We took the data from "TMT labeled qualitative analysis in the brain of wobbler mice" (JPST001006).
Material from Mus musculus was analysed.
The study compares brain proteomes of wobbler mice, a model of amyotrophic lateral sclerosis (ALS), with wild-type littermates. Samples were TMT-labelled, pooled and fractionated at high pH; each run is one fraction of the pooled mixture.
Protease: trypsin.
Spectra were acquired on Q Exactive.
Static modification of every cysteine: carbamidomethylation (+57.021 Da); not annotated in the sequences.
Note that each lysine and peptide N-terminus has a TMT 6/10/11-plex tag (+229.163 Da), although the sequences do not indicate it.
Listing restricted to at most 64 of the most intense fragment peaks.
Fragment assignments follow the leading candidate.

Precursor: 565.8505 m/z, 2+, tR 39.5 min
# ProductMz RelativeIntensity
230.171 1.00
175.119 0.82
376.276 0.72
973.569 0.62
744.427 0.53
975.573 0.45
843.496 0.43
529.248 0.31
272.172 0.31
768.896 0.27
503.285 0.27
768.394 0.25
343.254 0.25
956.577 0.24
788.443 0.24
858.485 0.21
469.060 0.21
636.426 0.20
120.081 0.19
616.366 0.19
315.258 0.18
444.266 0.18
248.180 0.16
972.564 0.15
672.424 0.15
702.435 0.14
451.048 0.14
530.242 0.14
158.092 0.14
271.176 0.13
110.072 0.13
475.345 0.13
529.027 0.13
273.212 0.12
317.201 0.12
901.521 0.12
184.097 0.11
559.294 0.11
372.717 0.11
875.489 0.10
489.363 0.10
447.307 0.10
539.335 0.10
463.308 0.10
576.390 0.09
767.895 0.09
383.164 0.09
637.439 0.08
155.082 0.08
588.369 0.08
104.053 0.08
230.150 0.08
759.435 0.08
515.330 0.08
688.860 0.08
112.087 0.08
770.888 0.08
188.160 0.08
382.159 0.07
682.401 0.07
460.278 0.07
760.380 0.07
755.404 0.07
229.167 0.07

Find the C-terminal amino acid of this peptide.
Arginine, R.

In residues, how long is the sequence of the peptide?
A total of 7 residues.

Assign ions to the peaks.
whole tag at 230.171, y1 at 175.119, b4 at 744.427, b5 at 843.496, b2 at 503.285, b1 at 343.254, b6 at 956.577, y6 at 788.443, b3 at 616.366, a1 at 315.258, y1-NH3 at 158.092, y2-NH3 at 271.176, a3 at 588.369, y4 at 515.330, imm. R-NH3 at 112.087

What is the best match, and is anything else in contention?
#1 LCLQVLR	fairly high, 95%

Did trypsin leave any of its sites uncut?
The peptide contains none.

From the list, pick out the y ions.
y1, y4 and y6.